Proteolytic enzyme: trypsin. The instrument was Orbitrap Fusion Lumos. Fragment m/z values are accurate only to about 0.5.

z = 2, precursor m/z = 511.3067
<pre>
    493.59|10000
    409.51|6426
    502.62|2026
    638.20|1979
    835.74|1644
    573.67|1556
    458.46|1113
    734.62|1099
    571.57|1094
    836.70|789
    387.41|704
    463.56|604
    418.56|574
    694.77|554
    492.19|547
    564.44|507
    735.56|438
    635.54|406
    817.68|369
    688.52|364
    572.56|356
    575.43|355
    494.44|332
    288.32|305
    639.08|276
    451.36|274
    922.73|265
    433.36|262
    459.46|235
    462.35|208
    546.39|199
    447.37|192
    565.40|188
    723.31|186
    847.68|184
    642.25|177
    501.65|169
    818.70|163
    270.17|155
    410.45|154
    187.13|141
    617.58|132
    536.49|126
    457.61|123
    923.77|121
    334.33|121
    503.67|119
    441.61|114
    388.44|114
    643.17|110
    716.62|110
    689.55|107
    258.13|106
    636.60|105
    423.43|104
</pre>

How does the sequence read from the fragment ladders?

The precursor appears at m/z 511.3067 with charge 2+; its neutral mass is 1020.599 Da.

y ladder, starting at 19.018 for water plus a proton, read from the C-terminus:
y? 387.41: +368.39 = a stretch of undetermined residues
y? 458.46: +71.05 = A
y? 571.57: +113.11 = L/I
y? 734.62: +163.05 = Y
y? 835.74: +101.12 = T
y? 922.73: +86.99 = S
The gap from the last y ion to the whole peptide (MH+) is 98.88, which corresponds to V

b ladder as read from the N-terminus, with a proton (1.007) as the base:
b? 451.36: +450.35 = a stretch of undetermined residues
b? 564.44: +113.08 = L/I
b? 635.54: +71.10 = A
Beyond the last b ion, up to the whole peptide (MH+, less water): 368.06 = a stretch of undetermined residues

Sequence with mass gaps: VSTYLA[gap 368.39]. L is written for L/I.

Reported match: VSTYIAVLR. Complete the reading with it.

368.39 = VLR (calculated 368.254)
Calculated mass 1020.597 Da; observed 1020.599 Da.

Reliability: very strong
Annotated peaks: 409.51 -> y(7)-H2O++, 502.62 -> precursor-H2O++, 835.74 -> y(7), 458.46 -> y(4), 734.62 -> y(6), 571.57 -> y(5), 836.70 -> y(7) 13C, 387.41 -> y(3), 418.56 -> y(7)++, 564.44 -> b(5), 735.56 -> y(6) 13C, 635.54 -> b(6), 817.68 -> y(7)-H2O, 572.56 -> y(5) 13C, 451.36 -> b(4), 922.73 -> y(8), 433.36 -> b(4)-H2O, 459.46 -> y(4) 13C, 565.40 -> b(5) 13C, 923.77 -> y(8) 13C, 388.44 -> y(3) 13C, 636.60 -> b(6) 13C